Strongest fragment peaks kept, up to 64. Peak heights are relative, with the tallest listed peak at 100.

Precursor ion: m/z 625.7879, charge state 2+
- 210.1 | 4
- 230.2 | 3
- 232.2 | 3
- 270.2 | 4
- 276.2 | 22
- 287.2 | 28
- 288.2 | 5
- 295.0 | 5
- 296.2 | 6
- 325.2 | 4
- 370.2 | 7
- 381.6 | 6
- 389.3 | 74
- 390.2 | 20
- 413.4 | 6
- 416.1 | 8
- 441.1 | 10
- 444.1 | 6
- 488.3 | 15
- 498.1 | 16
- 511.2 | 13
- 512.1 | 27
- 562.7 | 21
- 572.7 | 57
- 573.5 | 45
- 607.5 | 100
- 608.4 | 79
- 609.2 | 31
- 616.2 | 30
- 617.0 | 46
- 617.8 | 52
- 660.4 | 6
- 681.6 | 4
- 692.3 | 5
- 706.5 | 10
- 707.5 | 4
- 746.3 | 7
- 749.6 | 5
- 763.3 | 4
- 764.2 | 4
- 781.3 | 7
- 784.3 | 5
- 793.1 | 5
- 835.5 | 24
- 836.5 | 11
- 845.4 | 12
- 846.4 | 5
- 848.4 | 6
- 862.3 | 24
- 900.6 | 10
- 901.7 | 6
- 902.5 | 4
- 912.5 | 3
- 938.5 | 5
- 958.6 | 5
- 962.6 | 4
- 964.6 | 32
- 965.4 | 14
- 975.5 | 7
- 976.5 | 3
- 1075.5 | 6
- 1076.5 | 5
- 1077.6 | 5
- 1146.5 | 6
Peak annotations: 276.2 = y2 +TR; 389.3 = y3 +L; 488.3 = y4 +V; 706.5 = y6 +M(+15.99)A; 835.5 = y7 +E; 964.6 = y8 +E; 287.2 = b2 +ND(+57.02); 416.1 = b3 +E; 692.3 = b5 +EM(+15.99); 763.3 = b6 +A; 862.3 = b7 +V; 975.5 = b8 +L; 1076.5 = b9 +T; 270.2 = b2-17; 746.3 = b6-17; 845.4 = b7-17; 617.0 = precursor-18^2; 390.2 = y3 13C; 707.5 = y6 13C; 836.5 = y7 13C; 846.4 = b7-17 13C; 965.4 = y8 13C; 976.5 = b8 13C
Plausible peptides:
  ND(+57.02)EEM(+15.99)AVLTR: low, 60%
  (+57.02)-NDEEM(+15.99)AVLTR: very low, 10%

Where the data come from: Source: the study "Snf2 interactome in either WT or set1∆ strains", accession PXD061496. organism=Saccharomyces cerevisiae. Experimental condition: material: Snf2-GFP affinity purification; extract: GFP nanobody pull-down, in-gel trypsin digest. Digest: trypsin. The measurements were made on Orbitrap Fusion. Expect fragment mass errors of up to 0.5 m/z.